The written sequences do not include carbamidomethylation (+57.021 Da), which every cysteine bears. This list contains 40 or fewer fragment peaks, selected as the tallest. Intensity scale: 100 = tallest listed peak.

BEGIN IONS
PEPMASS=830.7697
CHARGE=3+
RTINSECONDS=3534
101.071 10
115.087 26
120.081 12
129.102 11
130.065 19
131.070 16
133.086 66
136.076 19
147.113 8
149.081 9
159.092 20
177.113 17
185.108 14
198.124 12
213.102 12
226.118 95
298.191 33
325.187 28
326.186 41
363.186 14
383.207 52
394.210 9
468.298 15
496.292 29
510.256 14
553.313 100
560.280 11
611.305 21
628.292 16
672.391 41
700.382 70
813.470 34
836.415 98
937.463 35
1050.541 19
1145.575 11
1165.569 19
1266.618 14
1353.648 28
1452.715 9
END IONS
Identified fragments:
553.313 → b5+
836.415 → y7+
226.118 → PQ internal
700.382 → b6+
383.207 → b3+
326.186 → b2+
672.391 → a6+
937.463 → y8+
813.470 → b7+
298.191 → a2+
496.292 → b4+
325.187 → PQV internal
1353.648 → y12+
611.305 → y5+
159.092 → immonium W
1050.541 → y9+
1165.569 → y10+
628.292 → PQVSTD internal
468.298 → a4+
510.256 → y4+
1266.618 → y11+
363.186 → y3+
198.124 → PQ-CO internal
120.081 → immonium F
129.102 → y1-H2O+
101.071 → immonium Q
1452.715 → y13+
147.113 → y1+
Candidate: (+26.02)-IWGLGFLPQVSTDLTPQTFSEK [fairly confident, 90%]
Mods: an acetaldehyde adduct on the N-terminus
Calculated mass: 2489.2842 Da
Error: +1.2 ppm
Share of listed intensity explained: 80%
Backbone bonds with an ion: 17 of 21
From protein: DnaJ homolog subfamily C member 10 (DNAJC10, Q8IXB1)
Position in protein: 662-683
Neutral mass: 2489.287 Da

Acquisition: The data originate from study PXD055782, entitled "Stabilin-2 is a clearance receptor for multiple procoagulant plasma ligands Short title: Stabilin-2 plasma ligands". Organism of origin: Homo sapiens. Experimental condition: material: cultured cells incubated with human plasma; treatment: human plasma and biotin (TurboID proximity labeling); extract: streptavidin pull-down of biotinylated proteins. The digest was prepared with trypsin. Instrument: Q Exactive; fragmentation: HCD.